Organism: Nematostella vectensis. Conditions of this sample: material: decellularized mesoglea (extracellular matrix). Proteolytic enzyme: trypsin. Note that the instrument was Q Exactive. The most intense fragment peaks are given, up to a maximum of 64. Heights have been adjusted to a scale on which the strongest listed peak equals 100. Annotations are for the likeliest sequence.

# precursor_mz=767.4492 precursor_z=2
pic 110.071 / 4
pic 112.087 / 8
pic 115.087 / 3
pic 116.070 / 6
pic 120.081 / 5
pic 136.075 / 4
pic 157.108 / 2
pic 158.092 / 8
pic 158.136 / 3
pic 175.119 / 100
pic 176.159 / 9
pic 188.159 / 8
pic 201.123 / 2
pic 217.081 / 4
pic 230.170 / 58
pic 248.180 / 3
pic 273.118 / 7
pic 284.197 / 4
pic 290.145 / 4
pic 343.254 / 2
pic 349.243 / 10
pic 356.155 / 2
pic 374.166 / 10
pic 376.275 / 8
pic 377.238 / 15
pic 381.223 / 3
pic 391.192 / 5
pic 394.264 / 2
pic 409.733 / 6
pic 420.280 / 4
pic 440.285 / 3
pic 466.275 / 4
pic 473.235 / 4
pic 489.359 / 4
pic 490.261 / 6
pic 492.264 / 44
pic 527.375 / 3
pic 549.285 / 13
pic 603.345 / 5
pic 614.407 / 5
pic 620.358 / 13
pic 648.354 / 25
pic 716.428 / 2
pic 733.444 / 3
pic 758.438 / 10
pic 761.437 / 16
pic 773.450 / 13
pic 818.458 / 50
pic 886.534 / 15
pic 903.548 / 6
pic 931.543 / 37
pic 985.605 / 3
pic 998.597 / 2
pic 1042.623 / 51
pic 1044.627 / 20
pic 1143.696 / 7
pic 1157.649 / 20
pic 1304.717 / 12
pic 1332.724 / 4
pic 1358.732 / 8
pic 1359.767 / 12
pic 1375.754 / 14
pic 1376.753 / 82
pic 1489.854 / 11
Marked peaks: imm(R-NH3) at 112.087 | imm(F) at 120.081 | y1-H2O at 157.108 | y1-NH3 at 158.092 | y1 at 175.119 | int. VT at 201.123 | int. TD at 217.081 | whole tag at 230.170 | y2-NH3 at 273.118 | int. LGI at 284.197 | y2 at 290.145 | a1 at 349.243 | y3-NH3 at 374.166 | b1 at 377.238 | y3 at 391.192 | y4-NH3 at 473.235 | y4 at 490.261 | b2 at 492.264 | b3 at 549.285 | y5 at 603.345 | a4 at 620.358 | b4 at 648.354 | y6 at 716.428 | a5 at 733.444 | parent-H2O²⁺ at 758.438 | b5 at 761.437 | y7 at 773.450 | b6 at 818.458 | y8 at 886.534 | a7 at 903.548 | b7 at 931.543 | y9 at 985.605 | y10 at 1042.623 | b8 at 1044.627 | b9 at 1143.696 | y11 at 1157.649 | b11 at 1359.767
Likeliest peptide: (+229.16)-FDGVLGIIVTDR
Confidence: secure
PTMs: a TMT 6/10/11-plex tag on the N-terminus; Monoisotopic mass: 1532.8765 Da; Precursor mass error: +4.8 ppm; Bond coverage: 11 of 11; Species: Nematostella vectensis